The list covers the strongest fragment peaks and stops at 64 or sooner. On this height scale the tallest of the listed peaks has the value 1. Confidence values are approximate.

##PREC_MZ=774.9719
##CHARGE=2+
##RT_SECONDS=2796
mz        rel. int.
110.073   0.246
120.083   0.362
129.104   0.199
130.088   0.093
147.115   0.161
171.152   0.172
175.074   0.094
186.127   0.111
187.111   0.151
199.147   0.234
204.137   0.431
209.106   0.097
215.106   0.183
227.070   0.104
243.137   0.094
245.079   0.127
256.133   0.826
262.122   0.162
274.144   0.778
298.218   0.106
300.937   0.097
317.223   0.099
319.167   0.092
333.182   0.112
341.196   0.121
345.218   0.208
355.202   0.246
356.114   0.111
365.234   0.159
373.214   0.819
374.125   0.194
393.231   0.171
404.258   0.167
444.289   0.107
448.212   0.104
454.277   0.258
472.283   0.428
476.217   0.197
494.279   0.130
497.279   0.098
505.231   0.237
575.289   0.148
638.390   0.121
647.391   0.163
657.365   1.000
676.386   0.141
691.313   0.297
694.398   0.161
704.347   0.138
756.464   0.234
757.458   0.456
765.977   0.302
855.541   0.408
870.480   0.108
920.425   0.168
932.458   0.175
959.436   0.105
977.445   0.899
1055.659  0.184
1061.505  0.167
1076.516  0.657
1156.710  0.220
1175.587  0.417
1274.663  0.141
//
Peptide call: IAAHTTVPVAALSLGK - very strong, 99%
Formula: C70H121N19O20 | Error: +16.6 ppm | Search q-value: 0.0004 | Precursor neutral mass: 1547.929 Da
Matched peaks: 147.115: y1; 204.137: y2; 317.223: y3; 404.258: y4; 855.541: y9; 1055.659: y11; 1156.710: y12; 647.391: y13 2+; 393.231: b4; 494.279: b5; 694.398: b7; 129.104: y1-H2O; 130.088: y1-NH3; 186.127: y2-H2O; 187.111: y2-NH3; 638.390: y13-H2O 2+; 676.386: b7-H2O; 472.283: b10-H2O 2+; 365.234: a4; 110.073: imm. H

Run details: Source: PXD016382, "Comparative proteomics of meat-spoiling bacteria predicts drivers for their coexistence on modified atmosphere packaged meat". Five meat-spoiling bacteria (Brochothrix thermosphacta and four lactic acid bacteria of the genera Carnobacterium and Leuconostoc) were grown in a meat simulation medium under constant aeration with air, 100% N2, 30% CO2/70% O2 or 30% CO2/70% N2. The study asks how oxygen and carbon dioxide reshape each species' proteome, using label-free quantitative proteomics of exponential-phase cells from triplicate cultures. Sample conditions: material: bacterial cells; medium: meat simulation medium; time: exponential growth phase. Proteins were proteolysed with trypsin. Data were collected with HCD fragmentation on Q Exactive HF-X.